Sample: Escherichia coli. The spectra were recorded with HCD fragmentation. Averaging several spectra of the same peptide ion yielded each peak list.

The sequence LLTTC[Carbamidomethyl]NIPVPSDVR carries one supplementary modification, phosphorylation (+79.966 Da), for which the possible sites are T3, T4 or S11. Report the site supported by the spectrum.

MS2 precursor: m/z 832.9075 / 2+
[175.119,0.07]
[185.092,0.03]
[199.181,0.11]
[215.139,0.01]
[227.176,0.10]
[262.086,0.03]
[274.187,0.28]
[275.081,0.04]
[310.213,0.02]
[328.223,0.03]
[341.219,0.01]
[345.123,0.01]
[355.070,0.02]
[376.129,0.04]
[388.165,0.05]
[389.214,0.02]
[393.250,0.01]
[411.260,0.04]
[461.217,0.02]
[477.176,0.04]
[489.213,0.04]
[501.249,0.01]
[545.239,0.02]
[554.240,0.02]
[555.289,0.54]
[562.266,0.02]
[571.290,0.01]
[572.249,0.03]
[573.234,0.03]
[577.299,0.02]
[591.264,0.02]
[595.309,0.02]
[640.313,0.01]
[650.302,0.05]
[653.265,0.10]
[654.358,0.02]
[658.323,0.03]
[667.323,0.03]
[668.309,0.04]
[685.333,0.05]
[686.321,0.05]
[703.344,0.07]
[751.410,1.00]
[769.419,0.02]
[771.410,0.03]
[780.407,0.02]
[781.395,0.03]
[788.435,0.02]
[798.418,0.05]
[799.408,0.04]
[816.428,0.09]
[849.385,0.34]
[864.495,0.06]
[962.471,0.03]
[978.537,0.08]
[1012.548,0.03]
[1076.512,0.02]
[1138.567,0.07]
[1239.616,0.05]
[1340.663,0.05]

The assignment to S11 agrees with y5 at 653.265, b7 at 816.428 and y7 at 849.385, while the assignment to T4 does not. Putting the modification on S11 matches y5 at 653.265, b7 at 816.428 and y7 at 849.385; putting it on T3 does not. Localized to S11: LLTTC[Carbamidomethyl]NIPVPS[Phospho]DVR.

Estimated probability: 99%
Assignments:
  175.12 y1
  274.19 y2
  389.21 y3
  653.27 y5
  849.39 y7
  962.47 y8
  1076.51 y9
  227.18 b2
  328.22 b3
  703.34 b6
  816.43 b7
  1012.55 b9
  555.29 y5-98
  654.36 y6-98
  751.41 y7-98
  864.50 y8-98
  978.54 y9-98
  1138.57 y10-98
  1239.62 y11-98
  1340.66 y12-98
  310.21 b3-18
  411.26 b4-18
  571.29 b5-18
  685.33 b6-18
  686.32 b6-17
  798.42 b7-18
  799.41 b7-17
  199.18 a2
  788.44 a7
  215.14 LT internal
  262.09 TC[Carbamidomethyl] internal
  275.08 C[Carbamidomethyl]N internal
  376.13 TC[Carbamidomethyl]N internal
  388.17 C[Carbamidomethyl]NI internal
  477.18 TTC[Carbamidomethyl]N internal
  489.21 TC[Carbamidomethyl]NI internal